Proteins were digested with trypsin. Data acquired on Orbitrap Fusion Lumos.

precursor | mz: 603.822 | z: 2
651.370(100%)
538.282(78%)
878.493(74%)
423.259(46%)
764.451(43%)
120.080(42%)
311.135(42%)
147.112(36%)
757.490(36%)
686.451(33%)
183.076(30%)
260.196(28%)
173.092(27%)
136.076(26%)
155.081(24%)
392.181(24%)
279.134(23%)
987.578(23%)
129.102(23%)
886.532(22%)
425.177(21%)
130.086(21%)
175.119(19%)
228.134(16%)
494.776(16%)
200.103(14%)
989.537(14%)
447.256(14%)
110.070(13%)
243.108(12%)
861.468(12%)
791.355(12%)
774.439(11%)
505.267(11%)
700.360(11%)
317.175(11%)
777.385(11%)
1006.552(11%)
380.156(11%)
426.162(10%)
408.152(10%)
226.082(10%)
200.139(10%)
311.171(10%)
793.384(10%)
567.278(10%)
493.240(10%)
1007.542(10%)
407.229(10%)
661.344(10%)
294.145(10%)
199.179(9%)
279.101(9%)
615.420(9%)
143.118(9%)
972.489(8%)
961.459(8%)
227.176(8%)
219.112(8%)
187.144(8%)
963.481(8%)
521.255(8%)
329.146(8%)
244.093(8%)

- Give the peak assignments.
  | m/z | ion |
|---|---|
| 147.112 | y(1) |
| 260.196 | y(2) |
| 423.259 | y(3) |
| 538.282 | y(4) |
| 651.370 | y(5) |
| 764.451 | y(6) |
| 878.493 | y(7) |
| 1006.552 | y(8) |
| 329.146 | b(3) |
| 129.102 | y(1)-H2O |
| 130.086 | y(1)-NH3 |
| 521.255 | y(4)-NH3 |
| 861.468 | y(7)-NH3 |
| 989.537 | y(8)-NH3 |
| 494.776 | y(8)-H2O++ |
| 183.076 | b(2)-H2O |
| 311.135 | b(3)-H2O |
| 425.177 | b(4)-H2O |
| 426.162 | b(4)-NH3 |
| 173.092 | a(2) |
| 199.179 | internal-II-CO |
| 200.103 | internal-AQ |
| 200.139 | internal-NI-CO |
| 227.176 | internal-II |
| 228.134 | internal-NI |
| 243.108 | internal-QN |
| 392.181 | internal-IDY |
| 505.267 | internal-IIDY |
| 136.076 | immonium Y |

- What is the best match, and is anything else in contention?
  EAQNIIDYLK [high]
Likely co-fragmented peptide: FATEAAITILR [z=2] - y(1) 175.119, b(2) 219.112, y(5) 615.420, y(6) 686.451, y(7) 757.490, y(8) 886.532, y(9) 987.578